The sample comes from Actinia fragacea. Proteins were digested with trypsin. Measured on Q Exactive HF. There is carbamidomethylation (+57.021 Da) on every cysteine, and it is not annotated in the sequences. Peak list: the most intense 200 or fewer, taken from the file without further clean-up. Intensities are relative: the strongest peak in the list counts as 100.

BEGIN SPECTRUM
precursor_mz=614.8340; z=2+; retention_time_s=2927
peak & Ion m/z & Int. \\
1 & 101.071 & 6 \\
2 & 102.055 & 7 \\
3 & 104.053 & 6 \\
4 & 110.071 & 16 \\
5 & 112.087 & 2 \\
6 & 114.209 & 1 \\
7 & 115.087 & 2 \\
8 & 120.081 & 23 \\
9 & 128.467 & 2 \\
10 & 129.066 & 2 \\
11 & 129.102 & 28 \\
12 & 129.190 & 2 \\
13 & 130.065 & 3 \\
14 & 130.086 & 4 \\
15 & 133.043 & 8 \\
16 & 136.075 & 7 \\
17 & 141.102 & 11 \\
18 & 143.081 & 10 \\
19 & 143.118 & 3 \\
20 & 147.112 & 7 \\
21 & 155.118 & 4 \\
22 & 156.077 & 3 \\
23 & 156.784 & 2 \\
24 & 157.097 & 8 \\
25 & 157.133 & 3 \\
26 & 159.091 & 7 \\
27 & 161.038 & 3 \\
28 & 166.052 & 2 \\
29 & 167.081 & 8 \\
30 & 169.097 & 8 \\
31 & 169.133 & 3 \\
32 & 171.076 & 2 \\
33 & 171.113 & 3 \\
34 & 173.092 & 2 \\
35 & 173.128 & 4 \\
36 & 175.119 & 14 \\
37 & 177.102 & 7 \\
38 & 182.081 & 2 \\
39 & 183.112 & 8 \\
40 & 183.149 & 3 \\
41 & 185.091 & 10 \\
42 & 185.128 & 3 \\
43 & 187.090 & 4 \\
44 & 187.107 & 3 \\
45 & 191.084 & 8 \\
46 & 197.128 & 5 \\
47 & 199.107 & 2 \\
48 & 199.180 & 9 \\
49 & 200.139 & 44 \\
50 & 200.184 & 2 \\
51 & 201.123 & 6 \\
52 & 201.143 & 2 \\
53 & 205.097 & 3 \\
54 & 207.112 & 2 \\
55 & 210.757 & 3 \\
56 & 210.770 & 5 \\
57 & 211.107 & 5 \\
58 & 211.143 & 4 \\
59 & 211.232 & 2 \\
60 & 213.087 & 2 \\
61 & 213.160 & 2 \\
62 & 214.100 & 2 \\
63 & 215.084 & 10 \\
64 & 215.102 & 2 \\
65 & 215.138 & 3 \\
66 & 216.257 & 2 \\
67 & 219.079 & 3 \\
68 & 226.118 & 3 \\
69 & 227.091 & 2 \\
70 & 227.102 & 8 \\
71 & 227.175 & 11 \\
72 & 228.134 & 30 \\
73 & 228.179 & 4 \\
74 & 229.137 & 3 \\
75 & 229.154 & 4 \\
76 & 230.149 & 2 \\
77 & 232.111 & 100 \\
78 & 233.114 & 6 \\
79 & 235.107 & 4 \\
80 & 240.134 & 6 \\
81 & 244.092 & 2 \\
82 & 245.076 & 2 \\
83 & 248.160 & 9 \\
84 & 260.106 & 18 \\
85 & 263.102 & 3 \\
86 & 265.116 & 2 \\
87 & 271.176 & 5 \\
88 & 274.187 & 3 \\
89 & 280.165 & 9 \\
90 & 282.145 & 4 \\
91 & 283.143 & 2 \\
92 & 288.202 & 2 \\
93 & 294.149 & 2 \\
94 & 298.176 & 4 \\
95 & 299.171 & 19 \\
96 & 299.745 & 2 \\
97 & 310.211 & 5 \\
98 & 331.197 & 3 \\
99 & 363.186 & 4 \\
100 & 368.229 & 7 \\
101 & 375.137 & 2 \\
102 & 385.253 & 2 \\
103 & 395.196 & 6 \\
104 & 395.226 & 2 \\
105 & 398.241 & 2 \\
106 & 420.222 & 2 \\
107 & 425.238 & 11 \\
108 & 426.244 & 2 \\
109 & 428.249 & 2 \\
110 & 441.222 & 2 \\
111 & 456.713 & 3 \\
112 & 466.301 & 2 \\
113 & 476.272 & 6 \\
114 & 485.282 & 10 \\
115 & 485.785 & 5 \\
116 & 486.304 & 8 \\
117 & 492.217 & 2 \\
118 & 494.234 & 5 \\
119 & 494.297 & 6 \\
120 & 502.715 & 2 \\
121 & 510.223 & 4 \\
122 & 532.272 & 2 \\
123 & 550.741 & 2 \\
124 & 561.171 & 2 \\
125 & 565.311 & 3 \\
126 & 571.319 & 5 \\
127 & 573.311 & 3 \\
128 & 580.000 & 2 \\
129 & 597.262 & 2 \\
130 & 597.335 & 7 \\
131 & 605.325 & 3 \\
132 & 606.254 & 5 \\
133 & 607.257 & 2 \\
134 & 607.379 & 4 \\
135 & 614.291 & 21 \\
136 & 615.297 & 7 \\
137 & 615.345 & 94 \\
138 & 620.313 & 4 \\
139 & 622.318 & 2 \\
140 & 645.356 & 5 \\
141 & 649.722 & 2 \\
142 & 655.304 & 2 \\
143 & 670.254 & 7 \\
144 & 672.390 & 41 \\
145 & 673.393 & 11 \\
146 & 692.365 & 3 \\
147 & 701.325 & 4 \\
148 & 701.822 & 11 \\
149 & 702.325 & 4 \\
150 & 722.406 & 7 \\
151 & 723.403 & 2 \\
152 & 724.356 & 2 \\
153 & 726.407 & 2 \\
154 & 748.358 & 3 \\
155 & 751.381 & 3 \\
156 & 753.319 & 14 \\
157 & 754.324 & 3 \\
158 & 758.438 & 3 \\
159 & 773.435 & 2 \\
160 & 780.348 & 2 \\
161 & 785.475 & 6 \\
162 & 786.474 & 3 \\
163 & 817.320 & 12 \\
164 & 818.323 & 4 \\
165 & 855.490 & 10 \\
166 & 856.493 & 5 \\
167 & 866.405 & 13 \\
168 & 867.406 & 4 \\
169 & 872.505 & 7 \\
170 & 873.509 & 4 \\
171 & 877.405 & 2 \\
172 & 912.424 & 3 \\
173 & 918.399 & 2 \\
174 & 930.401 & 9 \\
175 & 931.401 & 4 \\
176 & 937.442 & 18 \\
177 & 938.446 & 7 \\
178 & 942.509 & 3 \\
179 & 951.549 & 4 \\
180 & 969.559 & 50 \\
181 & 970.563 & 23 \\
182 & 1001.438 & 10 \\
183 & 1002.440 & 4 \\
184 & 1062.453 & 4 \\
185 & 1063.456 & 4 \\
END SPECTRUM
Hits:
* CVPSLPVIDTK, 0.99
Modifications: only the fixed ones | Backbone bonds with an ion: 8 of 10 | Measured neutral mass: 1227.653 Da
Marked peaks: 232.111 is a2, 969.559 is y9, 672.390 is y6, 129.102 is y1-H2O, 970.563 is y9 M+1, 260.106 is b2, 425.238 is PVID internal, 673.393 is y6 M+1, 485.282 is y9++, 280.165 is PSL-H2O internal, 248.160 is y2, 133.043 is a1, 147.112 is y1, 872.505 is y8, 785.475 is y7, 476.272 is y4, 494.297 is PSLPV internal, 233.114 is a2 M+1, 485.785 is y9++ M+1, 310.211 is LPV internal, 298.176 is PSL internal, 130.086 is y1-NH3, 607.379 is PSLPVI internal, 951.549 is y9-H2O, 363.186 is y3, 873.509 is y8 M+1, 786.474 is y7 M+1, 395.226 is PSLP internal, 230.149 is y2-H2O, 426.244 is PVID internal M+1
Likely co-fragmented peptide: NLALFCDTM[Oxidation]K (2+, m/z 614.79): 228.134 is b2, 294.149 is y2, 299.171 is b3, 395.196 is y3, 510.223 is y4, 670.254 is y5, 817.320 is y6, 930.401 is y7, 1001.438 is y8